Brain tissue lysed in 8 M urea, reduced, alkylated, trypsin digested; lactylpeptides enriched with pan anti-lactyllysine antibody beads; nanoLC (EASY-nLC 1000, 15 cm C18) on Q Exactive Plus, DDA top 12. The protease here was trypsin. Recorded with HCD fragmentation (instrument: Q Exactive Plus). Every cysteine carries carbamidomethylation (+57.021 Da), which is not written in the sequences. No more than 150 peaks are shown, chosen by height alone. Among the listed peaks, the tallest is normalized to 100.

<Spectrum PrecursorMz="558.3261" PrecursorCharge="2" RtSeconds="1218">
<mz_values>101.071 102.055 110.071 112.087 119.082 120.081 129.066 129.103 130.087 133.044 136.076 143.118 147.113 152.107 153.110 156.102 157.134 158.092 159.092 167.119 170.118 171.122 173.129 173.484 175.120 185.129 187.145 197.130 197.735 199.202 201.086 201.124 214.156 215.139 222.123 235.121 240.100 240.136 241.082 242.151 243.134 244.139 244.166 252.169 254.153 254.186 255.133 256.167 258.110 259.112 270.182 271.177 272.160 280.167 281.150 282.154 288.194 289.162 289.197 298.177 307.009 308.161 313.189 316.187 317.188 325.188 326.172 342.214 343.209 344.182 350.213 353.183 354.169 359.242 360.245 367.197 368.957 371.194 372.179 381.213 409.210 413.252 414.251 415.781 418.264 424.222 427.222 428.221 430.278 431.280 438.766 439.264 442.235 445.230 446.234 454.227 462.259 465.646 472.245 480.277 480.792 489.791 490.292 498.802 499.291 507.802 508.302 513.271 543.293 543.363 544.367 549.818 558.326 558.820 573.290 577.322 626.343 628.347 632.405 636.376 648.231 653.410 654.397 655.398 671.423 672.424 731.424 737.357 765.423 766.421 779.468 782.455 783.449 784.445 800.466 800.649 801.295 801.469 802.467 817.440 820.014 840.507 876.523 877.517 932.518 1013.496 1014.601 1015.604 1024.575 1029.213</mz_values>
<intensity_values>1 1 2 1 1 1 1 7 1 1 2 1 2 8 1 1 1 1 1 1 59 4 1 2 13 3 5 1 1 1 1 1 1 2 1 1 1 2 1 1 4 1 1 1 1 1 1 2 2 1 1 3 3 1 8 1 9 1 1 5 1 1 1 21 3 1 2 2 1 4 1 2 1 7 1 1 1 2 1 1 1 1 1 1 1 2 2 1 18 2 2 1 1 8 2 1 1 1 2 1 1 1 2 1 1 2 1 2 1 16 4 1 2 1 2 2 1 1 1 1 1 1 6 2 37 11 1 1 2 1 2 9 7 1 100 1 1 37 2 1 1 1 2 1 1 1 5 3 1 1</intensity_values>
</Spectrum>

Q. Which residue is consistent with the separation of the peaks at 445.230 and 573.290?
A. The spacing of 128.060 matches glutamine (Q), whose residue mass is 128.059.

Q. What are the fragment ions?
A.
175.120	y1
359.242	y3
430.278	y4
543.363	y5
671.423	y6
800.466	y7
1014.601	y8
507.802	y8^2
316.187	b2
445.230	b3
573.290	b4
158.092	y1-NH3
271.177	y2-NH3
342.214	y3-NH3
413.252	y4-NH3
654.397	y6-NH3
782.455	y7-H2O
498.802	y8-H2O^2
499.291	y8-NH3^2
298.177	b2-H2O
427.222	b3-H2O
288.194	a2
549.818	parent-NH3^2
558.326	parent^2
157.134	int LA-CO
185.129	int LA
214.156	int QL-CO
240.100	int EQ-H2O
242.151	int QL
256.167	int LAA
258.110	int EQ
313.189	int QLA
326.172	int K[hydroxyisobutyryl]E-H2O
344.182	int K[hydroxyisobutyryl]E
353.183	int EQL-H2O
371.194	int EQL
442.235	int EQLA
472.245	int K[hydroxyisobutyryl]EQ
101.071	imm. Q
102.055	imm. E
112.087	imm. R-NH3
259.112	int EQ M+1
289.197	a2 M+1
317.188	b2 M+1
360.245	y3 M+1
414.251	y4-NH3 M+1
428.221	b3-H2O M+1
431.280	y4 M+1
446.234	b3 M+1
508.302	y8^2 M+1
544.367	y5 M+1
655.398	y6-NH3 M+1
672.424	y6 M+1
801.469	y7 M+1
802.467	y7 M+2
1015.604	y8 M+1

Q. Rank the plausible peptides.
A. {"TK[hydroxyisobutyryl]EQLAALR": "probable, 90%"}

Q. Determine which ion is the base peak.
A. m/z 800.466 is due to y7, that is, the last 7 residues (EQLAALR), charge 1+.

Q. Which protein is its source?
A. ATPase inhibitor, mitochondrial (Atp5if1, O35143), residues 63 to 71.

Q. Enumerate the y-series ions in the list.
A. y1, y3, y4, y5, y6, y7 and y8.

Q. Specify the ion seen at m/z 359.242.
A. The peak at m/z 359.242 belongs to y3, i.e. the last 3 residues (ALR), charge 1+.